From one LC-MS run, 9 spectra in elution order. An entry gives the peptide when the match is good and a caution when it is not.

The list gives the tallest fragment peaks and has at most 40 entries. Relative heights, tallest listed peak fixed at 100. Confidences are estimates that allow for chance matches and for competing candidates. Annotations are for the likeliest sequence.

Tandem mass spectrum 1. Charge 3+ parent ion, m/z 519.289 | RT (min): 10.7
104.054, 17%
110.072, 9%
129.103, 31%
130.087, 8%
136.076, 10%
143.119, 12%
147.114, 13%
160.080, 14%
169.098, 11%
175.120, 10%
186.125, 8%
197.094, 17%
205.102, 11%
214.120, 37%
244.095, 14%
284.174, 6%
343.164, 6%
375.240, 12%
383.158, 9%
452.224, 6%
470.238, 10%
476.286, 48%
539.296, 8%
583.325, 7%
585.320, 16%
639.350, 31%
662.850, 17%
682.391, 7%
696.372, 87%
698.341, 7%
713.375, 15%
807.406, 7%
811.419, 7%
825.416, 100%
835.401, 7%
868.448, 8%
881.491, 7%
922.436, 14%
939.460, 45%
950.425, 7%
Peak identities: 147.114 = y1 +K | 585.320 = b5 | 811.419 = b7 +PE | 129.103 = y1-H2O | 130.087 = y1-NH3 | 696.372 = b12-H2O++ | 104.054 = Imm-M | 110.072 = Imm-H | 136.076 = Imm-Y
Candidate peptides:
#1 SMRPLPEKYHGLK (very likely)
Molecular formula: C70H114N20O18S
Probable second peptide in the scan: VNEGYTTVR [z=2] - 175.120 = y1 | 214.120 = b2 | 343.164 = b3 | 476.286 = y4 | 639.350 = y5 | 825.416 = y7

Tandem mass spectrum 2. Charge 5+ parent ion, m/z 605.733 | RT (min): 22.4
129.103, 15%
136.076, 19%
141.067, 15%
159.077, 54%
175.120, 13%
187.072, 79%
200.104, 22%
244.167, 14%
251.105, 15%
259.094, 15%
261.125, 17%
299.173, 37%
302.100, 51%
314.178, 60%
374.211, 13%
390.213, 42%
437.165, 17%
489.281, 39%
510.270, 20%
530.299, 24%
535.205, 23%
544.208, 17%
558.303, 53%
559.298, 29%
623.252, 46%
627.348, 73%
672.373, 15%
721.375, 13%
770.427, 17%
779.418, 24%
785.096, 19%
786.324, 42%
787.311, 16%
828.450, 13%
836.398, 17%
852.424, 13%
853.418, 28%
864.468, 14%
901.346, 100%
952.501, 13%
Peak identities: 530.299 = y6 | 627.348 = y7 +P | 314.178 = y7++ | 785.096 = y24+++ | 200.104 = b2 +QA | 299.173 = b3 +V | 672.373 = b6 +PYL | 129.103 = y1-H2O | 374.211 = PYL internal | 136.076 = Imm-Y
Candidate peptides:
#1 QAVPYLPLEAVRPGHKAPETTAAPSAGPAK (toss-up)

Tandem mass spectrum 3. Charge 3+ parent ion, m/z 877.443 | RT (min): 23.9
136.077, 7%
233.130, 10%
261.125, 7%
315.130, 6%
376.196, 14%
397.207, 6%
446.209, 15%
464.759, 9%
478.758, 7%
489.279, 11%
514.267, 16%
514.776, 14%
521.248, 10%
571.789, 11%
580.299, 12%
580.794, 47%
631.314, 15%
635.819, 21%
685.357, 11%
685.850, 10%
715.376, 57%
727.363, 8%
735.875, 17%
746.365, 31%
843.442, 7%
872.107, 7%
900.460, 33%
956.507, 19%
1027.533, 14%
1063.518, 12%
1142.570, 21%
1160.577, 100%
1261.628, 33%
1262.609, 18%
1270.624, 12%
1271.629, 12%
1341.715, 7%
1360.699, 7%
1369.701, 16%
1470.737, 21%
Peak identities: 376.196 = y4 | 489.279 = y5 +I | 715.376 = y7 +PE | 843.442 = y8 +Q | 900.460 = y9 +G | 1063.518 = y10 +Y | 1160.577 = y11 +P | 580.794 = y11++ | 1261.628 = y12 +T | 631.314 = y12++ | 1360.699 = y13 +V | 521.248 = b5 | 261.125 = b5++ | 746.365 = b7 +PQ | 956.507 = b9 +PL | 478.758 = b9++ | 1027.533 = b10 +A | 514.267 = b10++ | 1142.570 = b11 +D | 571.789 = b11++ | 1270.624 = b12 +Q | 635.819 = b12++ | 1369.701 = b13 +V | 685.357 = b13++ | 1470.737 = b14 +T | 735.875 = b14++ | 727.363 = b14-NH3++ | 315.130 = ADQ internal | 446.209 = PYGQ internal | 136.077 = Imm-Y | 1271.629 = b12 13C
Candidate peptides:
#1 SGGYRPQPLADQVTPYGQPEIGSGR (near certain)
Molecular formula: C114H176N34O38

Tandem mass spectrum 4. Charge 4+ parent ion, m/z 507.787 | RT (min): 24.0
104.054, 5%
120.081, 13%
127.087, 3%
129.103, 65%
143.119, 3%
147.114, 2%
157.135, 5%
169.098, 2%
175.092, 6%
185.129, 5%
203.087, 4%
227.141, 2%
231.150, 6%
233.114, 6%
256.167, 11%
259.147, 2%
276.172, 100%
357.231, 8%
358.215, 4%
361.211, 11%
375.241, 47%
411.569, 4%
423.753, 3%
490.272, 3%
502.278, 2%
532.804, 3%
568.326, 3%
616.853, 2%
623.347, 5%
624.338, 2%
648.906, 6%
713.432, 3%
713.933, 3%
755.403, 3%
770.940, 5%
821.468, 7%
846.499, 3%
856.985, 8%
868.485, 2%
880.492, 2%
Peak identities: 147.114 = y1 +K | 648.906 = y11++ | 713.432 = y12++ +E | 770.940 = y13++ +D | 821.468 = y14++ +T | 856.985 = y15++ +A | 185.129 = b2 +LA | 129.103 = y1-H2O | 868.485 = b16-NH3++ | 157.135 = a2 | 104.054 = Imm-M | 713.933 = y12++ 13C
Candidate peptides:
#1 LAMATDEPQRLTLLAKEK (very likely)
Molecular formula: C88H154N24O28S

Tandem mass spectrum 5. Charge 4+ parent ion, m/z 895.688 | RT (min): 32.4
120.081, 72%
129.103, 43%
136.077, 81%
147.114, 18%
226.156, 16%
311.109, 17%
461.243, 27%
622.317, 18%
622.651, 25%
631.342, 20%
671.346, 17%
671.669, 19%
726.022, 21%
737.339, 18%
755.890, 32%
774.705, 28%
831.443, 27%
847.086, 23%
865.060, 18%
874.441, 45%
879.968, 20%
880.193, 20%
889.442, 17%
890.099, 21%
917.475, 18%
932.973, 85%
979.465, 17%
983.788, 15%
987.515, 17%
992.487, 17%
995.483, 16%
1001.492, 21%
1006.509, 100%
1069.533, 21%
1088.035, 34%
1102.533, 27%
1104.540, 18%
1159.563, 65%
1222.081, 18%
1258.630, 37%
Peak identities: 147.114 = y1 +K | 461.243 = y4 +ENA | 631.342 = y6 +AV | 874.441 = y8 +NE | 987.515 = y9 +I | 1102.533 = y10 +D | 1159.563 = y11 +G | 1258.630 = y12 +V | 831.443 = b7 | 755.890 = b13++ | 932.973 = b17++ | 622.317 = b17+++ | 1006.509 = b18++ +F | 671.346 = b18+++ | 1088.035 = b19++ +Y | 774.705 = b20+++ +M(ox) | 865.060 = b23+++ +VGD | 983.788 = b26+++ +INE | 129.103 = y1-H2O | 311.109 = YM(ox) internal | 120.081 = Imm-F | 136.077 = Imm-Y | 622.651 = b17+++ 13C
Candidate peptides:
#1 GFREIIDGKHDELPEGAFYM(ox)VGDINEAVENAK (very likely)
Molecular formula: C157H239N41O53S

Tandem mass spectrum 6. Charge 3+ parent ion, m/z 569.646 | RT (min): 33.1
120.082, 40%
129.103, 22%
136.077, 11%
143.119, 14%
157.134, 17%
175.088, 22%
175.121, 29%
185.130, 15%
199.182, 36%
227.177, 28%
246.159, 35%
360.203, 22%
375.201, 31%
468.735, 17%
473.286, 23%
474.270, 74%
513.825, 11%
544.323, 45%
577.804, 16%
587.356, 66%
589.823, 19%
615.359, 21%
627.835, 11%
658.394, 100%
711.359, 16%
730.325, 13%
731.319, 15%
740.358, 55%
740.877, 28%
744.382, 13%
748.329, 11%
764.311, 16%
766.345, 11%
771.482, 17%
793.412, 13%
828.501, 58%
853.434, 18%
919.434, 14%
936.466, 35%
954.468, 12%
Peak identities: 175.121 = y1 +R | 246.159 = y2 +A | 375.201 = y3 +E | 474.270 = y4 +V | 587.356 = y5 +L | 658.394 = y6 +A | 771.482 = y7 +I | 828.501 = y8 +G | 766.345 = b8 | 748.329 = b8-H2O | 157.134 = IA-CO internal | 185.130 = IA internal | 120.082 = Imm-F
Candidate peptides:
#1 FGNTSASTIGIALVEAR (near certain)
Molecular formula: C74H123N21O25

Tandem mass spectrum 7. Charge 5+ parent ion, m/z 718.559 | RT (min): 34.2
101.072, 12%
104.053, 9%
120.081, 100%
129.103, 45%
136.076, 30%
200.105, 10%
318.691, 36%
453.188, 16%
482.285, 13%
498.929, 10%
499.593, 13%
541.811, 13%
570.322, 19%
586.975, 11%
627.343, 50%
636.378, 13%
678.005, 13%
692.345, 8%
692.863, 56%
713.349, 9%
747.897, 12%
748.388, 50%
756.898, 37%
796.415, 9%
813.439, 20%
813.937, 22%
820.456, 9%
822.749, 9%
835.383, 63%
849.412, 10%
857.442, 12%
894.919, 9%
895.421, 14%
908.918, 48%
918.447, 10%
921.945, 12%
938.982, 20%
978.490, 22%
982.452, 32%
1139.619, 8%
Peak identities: 482.285 = y4 | 541.811 = y9++ | 1139.619 = y10 +G | 570.322 = y10++ | 627.343 = y11++ +N | 692.863 = y12++ +M | 756.898 = y13++ +Q | 813.439 = y14++ +L | 453.188 = b6 | 713.349 = b15++ | 835.383 = b17++ +ED | 908.918 = b18++ +F | 982.452 = b19++ +F | 747.897 = y13-H2O++ | 748.388 = y13-NH3++ | 101.072 = Imm-Q | 104.053 = Imm-M | 120.081 = Imm-F | 136.076 = Imm-Y | 813.937 = y14++ 13C
Candidate peptides:
#1 GGGSGHPYKLGDAIDEDFFLQMNGPEVFKHAVR (very likely)
Molecular formula: C161H238N44O48S

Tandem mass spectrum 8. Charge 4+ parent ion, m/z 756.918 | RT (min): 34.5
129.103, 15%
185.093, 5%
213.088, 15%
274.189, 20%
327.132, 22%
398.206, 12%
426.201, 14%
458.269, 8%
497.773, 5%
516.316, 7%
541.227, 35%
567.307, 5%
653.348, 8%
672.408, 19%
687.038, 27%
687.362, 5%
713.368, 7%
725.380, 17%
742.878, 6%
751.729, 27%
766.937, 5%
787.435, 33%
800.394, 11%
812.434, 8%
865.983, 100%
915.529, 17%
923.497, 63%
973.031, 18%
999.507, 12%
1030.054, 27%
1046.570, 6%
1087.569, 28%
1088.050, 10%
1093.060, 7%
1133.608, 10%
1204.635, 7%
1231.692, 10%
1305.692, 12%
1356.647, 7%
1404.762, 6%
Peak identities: 1231.692 = y12 | 713.368 = b7 | 812.434 = b8 +V | 129.103 = y1-H2O | 398.206 = b8-NH3++ | 497.773 = b10-H2O++
Candidate peptides:
#1 AREAGIDVVTALNASPDIPGFMGAKPIVSK (toss-up)

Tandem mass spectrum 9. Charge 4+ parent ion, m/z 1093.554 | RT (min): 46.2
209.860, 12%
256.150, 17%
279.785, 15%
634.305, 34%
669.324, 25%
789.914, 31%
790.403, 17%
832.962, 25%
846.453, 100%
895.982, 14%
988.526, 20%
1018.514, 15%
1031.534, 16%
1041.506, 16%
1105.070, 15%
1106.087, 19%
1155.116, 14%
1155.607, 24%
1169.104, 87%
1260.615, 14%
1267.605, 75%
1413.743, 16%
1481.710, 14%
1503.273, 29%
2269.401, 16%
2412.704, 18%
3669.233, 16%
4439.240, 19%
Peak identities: 1041.506 = y8 | 1267.605 = y10 +PE | 634.305 = y10++ | 1481.710 = y12 +DV | 789.914 = b14++ | 846.453 = b15++ +I | 1031.534 = b18++ +PWS | 1105.070 = b19++ +F | 1169.104 = b20++ +Q | 1503.273 = b27++ | 1413.743 = b13-H2O
Candidate peptides:
#1 IRDLQDRTGGFTAFIPWSFQPGNTALDVPETSSWEYLR (toss-up)

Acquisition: Digestion: trypsin. Data were collected with HCD fragmentation on Orbitrap Exploris 480.